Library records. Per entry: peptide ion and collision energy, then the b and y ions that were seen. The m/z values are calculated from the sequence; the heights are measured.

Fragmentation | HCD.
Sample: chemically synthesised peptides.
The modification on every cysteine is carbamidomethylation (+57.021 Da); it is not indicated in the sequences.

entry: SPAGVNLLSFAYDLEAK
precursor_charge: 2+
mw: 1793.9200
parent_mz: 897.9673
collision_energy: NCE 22
data:
  147.11: 90  # y1
  185.09: 170  # b2
  218.15: 300  # y2
  256.13: 240  # b3
  313.15: 260  # b4
  347.19: 190  # y3
  412.22: 820  # b5
  460.28: 180  # y4
  526.26: 290  # b6
  575.30: 170  # y5
  639.35: 610  # b7
  738.37: 250  # y6
  741.90: 20  # y13++
  752.43: 580  # b8
  770.41: 30  # y14++
  805.92: 100  # y15++
  809.40: 370  # y7
  839.46: 180  # b9
  854.45: 200  # y16++
  956.47: 410  # y8
  986.53: 100  # b10
  1043.50: 1000  # y9
  1057.57: 100  # b11
  1156.59: 770  # y10
  1220.63: 60  # b12
  1269.67: 220  # y11
  1335.66: 80  # b13
  1383.72: 660  # y12
  1448.74: 40  # b14
  1482.78: 70  # y13
  1539.81: 150  # y14
  1577.78: 70  # b15
  1610.84: 70  # y15
  1648.82: 40  # b16

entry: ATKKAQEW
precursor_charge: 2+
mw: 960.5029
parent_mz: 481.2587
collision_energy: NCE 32
data:
  173.09: 380  # b2
  205.10: 1000  # y1
  301.19: 60  # b3
  314.69: 60  # b6++
  334.14: 130  # y2
  395.22: 210  # y6++
  429.28: 140  # b4
  445.74: 590  # y7++
  500.32: 200  # b5
  628.38: 280  # b6
  661.33: 420  # y5
  757.42: 530  # b7
  789.43: 810  # y6
  890.47: 140  # y7

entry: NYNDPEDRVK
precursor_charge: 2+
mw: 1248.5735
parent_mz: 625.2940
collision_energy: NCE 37
data:
  147.11: 30  # y1
  246.18: 10  # y2
  278.11: 180  # b2
  372.21: 170  # y6++
  392.16: 30  # b3
  402.28: 140  # y3
  429.72: 20  # y7++
  486.74: 20  # y8++
  507.18: 10  # b4
  517.31: 130  # y4
  568.27: 20  # y9++
  646.35: 50  # y5
  743.40: 1000  # y6
  858.43: 100  # y7
  972.47: 200  # y8
  1004.41: 10  # b8
  1135.54: 10  # y9

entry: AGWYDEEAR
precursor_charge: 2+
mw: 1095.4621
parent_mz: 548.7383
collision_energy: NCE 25
data:
  129.07: 60  # b2
  175.12: 50  # y1
  246.16: 120  # y2
  315.15: 520  # b3
  375.20: 90  # y3
  391.67: 30  # y6++
  478.21: 60  # b4
  484.71: 540  # y7++
  504.24: 190  # y4
  513.22: 70  # y8++
  593.24: 30  # b5
  619.27: 750  # y5
  782.33: 1000  # y6
  968.41: 60  # y7
  1025.43: 60  # y8

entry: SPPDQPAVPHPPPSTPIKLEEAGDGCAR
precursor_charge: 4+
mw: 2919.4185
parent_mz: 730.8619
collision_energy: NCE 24
data:
  185.09: 325  # b2
  397.17: 50  # b4
  463.21: 50  # y4
  513.75: 50  # b10++
  525.23: 125  # b5
  599.96: 25  # y17+++
  632.32: 375  # y18+++
  635.26: 100  # y6
  706.29: 75  # y7
  710.35: 75  # y20+++
  792.39: 50  # b8
  799.41: 250  # y23+++
  835.34: 50  # y8
  842.09: 75  # y24+++
  850.92: 25  # y16++
  858.44: 25  # b17++
  880.43: 75  # y25+++
  899.44: 100  # y17++
  912.79: 1000  # y26+++
  947.97: 200  # y18++
  964.38: 50  # y9
  1026.50: 100  # b10
  1065.03: 50  # y20++
  1077.46: 50  # y10

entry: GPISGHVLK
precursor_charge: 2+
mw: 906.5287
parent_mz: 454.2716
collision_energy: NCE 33
data:
  147.11: 190  # y1
  155.08: 1000  # b2
  260.20: 110  # y2
  268.17: 60  # b3
  355.20: 40  # b4
  359.27: 110  # y3
  425.76: 100  # y8++
  496.32: 80  # y4
  549.28: 60  # b6
  553.35: 200  # y5
  640.38: 970  # y6
  648.35: 60  # b7
  753.46: 420  # y7
  761.43: 20  # b8

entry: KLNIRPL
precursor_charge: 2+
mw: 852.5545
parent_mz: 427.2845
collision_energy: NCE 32
data:
  229.15: 140  # y2
  242.19: 40  # b2
  356.23: 10  # b3
  385.26: 80  # y3
  469.31: 20  # b4
  498.34: 140  # y4
  612.38: 1000  # y5
  625.41: 10  # b5
  725.47: 940  # y6

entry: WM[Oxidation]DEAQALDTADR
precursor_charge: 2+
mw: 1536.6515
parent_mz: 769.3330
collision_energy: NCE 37
data:
  175.12: 720  # y1
  290.15: 70  # y2
  334.12: 170  # b2
  361.18: 100  # y3
  449.15: 80  # b3
  462.23: 1000  # y4
  577.26: 320  # y5
  578.19: 30  # b4
  649.23: 20  # b5
  690.34: 310  # y6
  761.38: 600  # y7
  889.44: 340  # y8
  960.47: 570  # y9
  1089.52: 290  # y10
  1204.54: 590  # y11
  1351.58: 40  # y12

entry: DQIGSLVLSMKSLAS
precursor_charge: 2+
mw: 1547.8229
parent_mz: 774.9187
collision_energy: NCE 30
data:
  106.05: 20  # y1
  177.09: 90  # y2
  244.09: 1000  # b2
  357.18: 130  # b3
  414.20: 70  # b4
  501.23: 50  # b5
  505.30: 130  # y5
  614.31: 80  # b6
  630.34: 20  # b12++
  636.34: 100  # y6
  713.38: 100  # b7
  723.37: 200  # y7
  826.47: 30  # b8
  836.45: 200  # y8
  913.50: 10  # b9
  935.52: 140  # y9
  1048.61: 50  # y10
  1135.64: 40  # y11
  1192.66: 150  # y12
  1259.67: 50  # b12
  1305.74: 50  # y13
  1372.75: 20  # b13

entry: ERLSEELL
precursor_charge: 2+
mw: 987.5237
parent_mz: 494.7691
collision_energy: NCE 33
data:
  132.10: 350  # y1
  245.19: 130  # y2
  286.15: 20  # b2
  399.24: 10  # b3
  486.27: 30  # b4
  615.31: 160  # b5
  744.35: 1000  # b6
  857.44: 300  # b7

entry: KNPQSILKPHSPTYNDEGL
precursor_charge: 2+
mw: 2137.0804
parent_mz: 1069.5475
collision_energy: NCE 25
data:
  243.15: 100  # b2
  468.26: 80  # b4
  547.24: 40  # y5
  555.29: 30  # b5
  668.37: 200  # b6
  710.30: 30  # y6
  781.46: 300  # b7
  796.43: 80  # b14++
  853.45: 110  # b15++
  908.40: 340  # y8
  909.55: 710  # b8
  910.97: 450  # b16++
  948.48: 1000  # y17++
  975.49: 290  # b17++
  995.43: 200  # y9
  1004.00: 140  # b18++
  1005.50: 380  # y18++
  1132.49: 40  # y10
  1143.66: 140  # b10
  1229.54: 500  # y11
  1357.64: 100  # y12
  1470.72: 40  # y13